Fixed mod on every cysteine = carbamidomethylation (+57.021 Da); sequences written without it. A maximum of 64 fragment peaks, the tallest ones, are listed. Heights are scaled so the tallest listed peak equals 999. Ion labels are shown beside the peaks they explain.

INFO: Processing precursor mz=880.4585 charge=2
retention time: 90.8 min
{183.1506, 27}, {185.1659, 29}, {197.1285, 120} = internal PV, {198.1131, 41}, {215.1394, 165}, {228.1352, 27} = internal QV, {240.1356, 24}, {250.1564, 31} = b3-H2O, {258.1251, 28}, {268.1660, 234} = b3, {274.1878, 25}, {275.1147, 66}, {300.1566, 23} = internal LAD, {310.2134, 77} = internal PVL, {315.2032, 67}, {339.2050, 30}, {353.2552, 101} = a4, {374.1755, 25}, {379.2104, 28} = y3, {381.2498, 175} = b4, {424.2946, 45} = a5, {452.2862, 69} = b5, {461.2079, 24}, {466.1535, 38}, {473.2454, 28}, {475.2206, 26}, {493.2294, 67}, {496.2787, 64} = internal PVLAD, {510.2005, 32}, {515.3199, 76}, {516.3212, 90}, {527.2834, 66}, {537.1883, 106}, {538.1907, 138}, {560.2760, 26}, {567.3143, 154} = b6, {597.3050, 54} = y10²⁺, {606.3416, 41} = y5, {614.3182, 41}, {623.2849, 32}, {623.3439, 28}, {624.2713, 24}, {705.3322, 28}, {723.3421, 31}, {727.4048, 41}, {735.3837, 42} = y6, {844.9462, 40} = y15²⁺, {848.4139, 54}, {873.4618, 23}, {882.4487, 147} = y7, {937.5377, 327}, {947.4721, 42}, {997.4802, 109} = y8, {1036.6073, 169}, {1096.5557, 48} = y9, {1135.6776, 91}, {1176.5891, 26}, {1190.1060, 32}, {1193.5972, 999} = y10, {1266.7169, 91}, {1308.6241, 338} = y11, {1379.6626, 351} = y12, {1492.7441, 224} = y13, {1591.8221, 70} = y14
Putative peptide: APVLADPVDFEQVGFR, confident
Molecular formula: C81H122N20O24
Share of listed intensity explained: 61%
Protein: Uncharacterized protein (CHLRE_04g217910v5, A8JEQ7)
Protein's organism: Chlamydomonas reinhardtii

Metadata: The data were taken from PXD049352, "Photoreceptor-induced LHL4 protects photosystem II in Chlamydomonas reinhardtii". organism=Chlamydomonas reinhardtii. The protein sample was treated with trypsin for digestion. The mass spectrometer was Orbitrap Exploris 480.